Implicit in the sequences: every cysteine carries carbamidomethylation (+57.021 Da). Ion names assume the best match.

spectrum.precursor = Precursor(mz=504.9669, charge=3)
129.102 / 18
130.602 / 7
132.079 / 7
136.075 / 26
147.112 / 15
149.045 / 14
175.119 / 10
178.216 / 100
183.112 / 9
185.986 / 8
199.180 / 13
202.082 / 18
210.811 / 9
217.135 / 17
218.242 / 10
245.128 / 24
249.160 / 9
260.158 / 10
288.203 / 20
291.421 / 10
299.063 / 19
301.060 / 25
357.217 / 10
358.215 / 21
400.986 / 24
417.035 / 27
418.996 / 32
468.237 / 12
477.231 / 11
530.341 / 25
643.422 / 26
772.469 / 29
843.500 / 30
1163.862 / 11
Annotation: 175.119 y1 +R; 288.203 y2 +L; 530.341 y3 +K(+114.04); 643.422 y4 +L; 772.469 y5 +E; 843.500 y6 +A; 202.082 b2 +SN
Suggested sequence: SNLK(+114.04)IAELK(+114.04)LR
ID confidence: 90%
Modifications: a diglycine remnant of ubiquitin on K4 and a diglycine remnant of ubiquitin on K9; Formula: C65H117N21O20; Precursor error: +0.3 ppm; Residues the ladder does not order: S1-N2, L3-I5

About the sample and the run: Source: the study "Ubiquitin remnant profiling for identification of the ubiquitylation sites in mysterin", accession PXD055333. This sample is of Homo sapiens origin. Experimental condition: strain: HEK293T; material: cells; genotype: mysterin wild type overexpression; extract: K-ε-GG ubiquitin remnant peptide enrichment. Cleavage enzyme: trypsin. Spectra from Orbitrap Fusion Lumos, fragmentation method HCD.